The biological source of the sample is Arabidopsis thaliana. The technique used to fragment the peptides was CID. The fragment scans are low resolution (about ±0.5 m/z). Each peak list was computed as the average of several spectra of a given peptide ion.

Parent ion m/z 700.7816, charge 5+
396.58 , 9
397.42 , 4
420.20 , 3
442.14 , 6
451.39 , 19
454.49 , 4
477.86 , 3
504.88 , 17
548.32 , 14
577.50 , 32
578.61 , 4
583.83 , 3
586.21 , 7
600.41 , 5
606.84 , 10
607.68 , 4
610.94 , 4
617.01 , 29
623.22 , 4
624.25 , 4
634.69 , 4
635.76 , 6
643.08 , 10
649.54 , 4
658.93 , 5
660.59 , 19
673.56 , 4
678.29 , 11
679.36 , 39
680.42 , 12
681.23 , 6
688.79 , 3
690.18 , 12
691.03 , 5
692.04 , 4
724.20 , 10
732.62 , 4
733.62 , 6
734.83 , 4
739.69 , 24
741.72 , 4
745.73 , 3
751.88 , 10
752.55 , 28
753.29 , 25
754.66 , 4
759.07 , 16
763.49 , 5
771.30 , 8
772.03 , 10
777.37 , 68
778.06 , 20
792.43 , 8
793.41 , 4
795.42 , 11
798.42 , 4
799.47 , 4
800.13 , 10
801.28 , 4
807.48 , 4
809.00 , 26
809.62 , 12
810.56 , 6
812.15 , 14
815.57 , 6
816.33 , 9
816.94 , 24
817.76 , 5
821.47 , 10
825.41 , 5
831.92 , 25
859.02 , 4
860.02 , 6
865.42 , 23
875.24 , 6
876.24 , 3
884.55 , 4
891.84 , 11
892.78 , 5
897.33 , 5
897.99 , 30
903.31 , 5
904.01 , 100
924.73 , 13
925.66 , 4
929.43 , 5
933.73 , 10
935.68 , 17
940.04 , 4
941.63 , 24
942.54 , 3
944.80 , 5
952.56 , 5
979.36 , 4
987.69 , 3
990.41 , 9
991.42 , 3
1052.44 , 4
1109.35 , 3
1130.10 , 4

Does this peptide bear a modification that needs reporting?
Yes, the peptide is modified: an iTRAQ 8-plex tag on the N-terminus, oxidation on M18, an iTRAQ 8-plex tag on K22 and an iTRAQ 8-plex tag on K23.

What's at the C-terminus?
Lysine [K].

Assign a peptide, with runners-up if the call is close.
{"(itraq8)-DQMIDTYLNTLATVLGSM(ox)EEAK(itraq8)K(itraq8)": "very high"}

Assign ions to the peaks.
420.20: b1 | 451.39: y1 | 548.32: b2 | 679.36: b3 | 680.42: b3 isotope | 724.20: y7^2 | 739.69: y15^3 | 752.55: y8^2 | 777.37: y16^3 | 792.43: b4 | 793.41: b4 isotope | 809.00: y9^2 | 933.73: b14-H2O^2

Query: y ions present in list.
y1, y7, y8, y9, y15 and y16.